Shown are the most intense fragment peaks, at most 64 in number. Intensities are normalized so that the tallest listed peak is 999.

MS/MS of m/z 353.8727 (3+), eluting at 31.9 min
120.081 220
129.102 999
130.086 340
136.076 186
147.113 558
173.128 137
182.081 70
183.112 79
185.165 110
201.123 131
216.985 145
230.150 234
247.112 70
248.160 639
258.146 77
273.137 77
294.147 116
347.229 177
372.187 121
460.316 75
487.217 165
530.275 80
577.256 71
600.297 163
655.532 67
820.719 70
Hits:
* GGKEDLLVTK 99%
Modifications: none
Calculated mass: 1058.5972 Da
Precursor error: -0.9 ppm
Matched intensity: 75%
Cleavages seen: 6 of 9
Peak assignments:
120.081 220 none
129.102 999 y1-18
130.086 340 y1-17
136.076 186 none
147.113 558 y1
173.128 137 internal VT-28
182.081 70 none
183.112 79 internal VT-18
185.165 110 none
201.123 131 internal VT
216.985 145 none
230.150 234 y2-18
247.112 70 none
248.160 639 y2
258.146 77 internal KE
273.137 77 none
294.147 116 none
347.229 177 y3
372.187 121 b4
460.316 75 y4
487.217 165 b5
530.275 80 none
577.256 71 none
600.297 163 b6
655.532 67 none
820.719 70 none

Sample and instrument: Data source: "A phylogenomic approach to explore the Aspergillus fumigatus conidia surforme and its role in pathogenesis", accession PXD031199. The sample: material: conidial surface peptides (trypsin shaving); medium: potato dextrose agar. The proteins underwent trypsin digestion. Instrument: Q Exactive HF.